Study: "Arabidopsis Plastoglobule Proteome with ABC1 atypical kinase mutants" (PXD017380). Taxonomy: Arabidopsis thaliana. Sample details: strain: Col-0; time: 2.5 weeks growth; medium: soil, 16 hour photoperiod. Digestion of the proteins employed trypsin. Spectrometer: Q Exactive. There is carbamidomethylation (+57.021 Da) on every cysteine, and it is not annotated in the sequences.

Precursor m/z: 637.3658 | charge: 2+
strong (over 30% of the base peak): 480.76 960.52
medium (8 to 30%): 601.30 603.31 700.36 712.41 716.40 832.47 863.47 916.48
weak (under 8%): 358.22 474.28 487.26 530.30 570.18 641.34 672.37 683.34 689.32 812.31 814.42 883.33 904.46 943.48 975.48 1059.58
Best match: LTVPFLENVNK
Posterior probability: 99%
Modified residues: none
Mass error: +7.3 ppm
Matched intensity: 71%
Bonds covered: 6 of 10
Protein match: Cytochrome b6-f complex subunit 4 (petD, P56774)
Protein positions: 109-119
Species: Arabidopsis thaliana
Termini: one end was not made by the enzyme
Peak assignments: internal PFL = 358.22, y4 = 474.28, y8²⁺ = 480.76, y9²⁺ = 530.30, internal PFLEN = 601.30, y5 = 603.31, y6 = 716.40, y7 = 863.47, y8-NH3 = 943.48, y8 = 960.52, y9 = 1059.58